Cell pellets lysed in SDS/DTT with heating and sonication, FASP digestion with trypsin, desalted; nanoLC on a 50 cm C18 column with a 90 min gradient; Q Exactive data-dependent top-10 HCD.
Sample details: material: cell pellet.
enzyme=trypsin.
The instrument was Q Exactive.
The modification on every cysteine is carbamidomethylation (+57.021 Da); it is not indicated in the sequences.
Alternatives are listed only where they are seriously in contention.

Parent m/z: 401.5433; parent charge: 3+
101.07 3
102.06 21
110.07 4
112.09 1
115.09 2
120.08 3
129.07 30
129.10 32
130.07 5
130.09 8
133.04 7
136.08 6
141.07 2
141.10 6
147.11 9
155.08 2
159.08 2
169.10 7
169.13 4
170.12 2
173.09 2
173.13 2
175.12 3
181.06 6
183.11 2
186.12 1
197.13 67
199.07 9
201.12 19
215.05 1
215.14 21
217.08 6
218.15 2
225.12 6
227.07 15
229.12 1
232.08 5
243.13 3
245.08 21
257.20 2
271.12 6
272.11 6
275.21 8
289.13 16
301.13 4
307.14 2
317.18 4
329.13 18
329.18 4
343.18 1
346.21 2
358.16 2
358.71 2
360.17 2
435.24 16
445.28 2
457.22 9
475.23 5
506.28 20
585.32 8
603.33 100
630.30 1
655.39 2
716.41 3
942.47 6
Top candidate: EIEDLPACKK
Conf.: 99%
Modified residues: only the fixed ones
Error: +5.6 ppm
Share of listed intensity explained: 49%
Backbone bonds with an ion: 7 of 9
Source protein: Putative peptidase (ygeY, A0A0B7GUD4)
Observed mass: 1201.608 Da
Interpreted peaks: 603.33: y5, 129.10: y1-18, 102.06: a1, 215.14: a2, 506.28: y4, 329.13: internal PAC, 435.24: y3, 147.11: y1, 457.22: internal PACK, 275.21: y2, 130.09: y1-17, 133.04: immonium C(cam), 942.47: y8-18, 225.12: b2-18, 716.41: y6, 243.13: b2, 257.20: y2-18, 358.71: y6(2+), 358.16: internal IED, 360.17: internal ACK